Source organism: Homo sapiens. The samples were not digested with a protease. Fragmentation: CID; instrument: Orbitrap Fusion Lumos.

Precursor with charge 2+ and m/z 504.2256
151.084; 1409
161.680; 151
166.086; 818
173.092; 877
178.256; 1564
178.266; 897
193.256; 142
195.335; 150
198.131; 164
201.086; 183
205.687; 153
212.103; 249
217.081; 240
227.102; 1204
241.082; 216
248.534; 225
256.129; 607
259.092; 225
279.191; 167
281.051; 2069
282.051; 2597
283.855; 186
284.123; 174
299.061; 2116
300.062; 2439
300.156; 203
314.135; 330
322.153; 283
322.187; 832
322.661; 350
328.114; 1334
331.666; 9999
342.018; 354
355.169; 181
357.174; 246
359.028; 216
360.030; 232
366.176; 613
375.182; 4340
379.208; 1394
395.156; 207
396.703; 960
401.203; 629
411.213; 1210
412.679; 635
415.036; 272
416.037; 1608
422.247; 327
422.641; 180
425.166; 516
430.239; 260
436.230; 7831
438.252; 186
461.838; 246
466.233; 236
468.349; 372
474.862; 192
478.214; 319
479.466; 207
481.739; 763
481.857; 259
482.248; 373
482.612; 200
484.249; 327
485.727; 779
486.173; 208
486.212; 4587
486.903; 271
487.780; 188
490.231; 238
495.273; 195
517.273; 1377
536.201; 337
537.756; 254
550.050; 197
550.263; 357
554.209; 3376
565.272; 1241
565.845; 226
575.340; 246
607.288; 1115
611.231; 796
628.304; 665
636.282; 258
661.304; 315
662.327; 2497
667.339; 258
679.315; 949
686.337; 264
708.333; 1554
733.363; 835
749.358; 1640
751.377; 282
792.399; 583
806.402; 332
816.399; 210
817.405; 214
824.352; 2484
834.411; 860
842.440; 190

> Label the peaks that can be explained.
166.086 (y1 +F), 322.187 (y2 +R), 379.208 (y3 +G), 436.230 (y4 +G), 565.272 (y5 +E), 662.327 (y6 +P), 331.666 (y6++), 749.358 (y7 +S), 375.182 (y7++), 259.092 (b2 +EE), 322.661 (y6-H2O++), 366.176 (y7-H2O++), 241.082 (b2-H2O), 328.114 (b3-H2O), 425.166 (b4-H2O), 554.209 (b5-H2O), 611.231 (b6-H2O), 824.352 (b8-H2O), 412.679 (b8-H2O++), 217.081 (int ES), 227.102 (int PE), 284.123 (int PEG), 314.135 (int ESP)

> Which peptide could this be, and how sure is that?
EESPEGGRF - very strong, 99%

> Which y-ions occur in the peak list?
y1, y2, y3, y4, y5, y6 and y7.

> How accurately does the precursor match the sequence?
The calculated m/z equals 504.2251; accordingly, the error equals +1.0 ppm.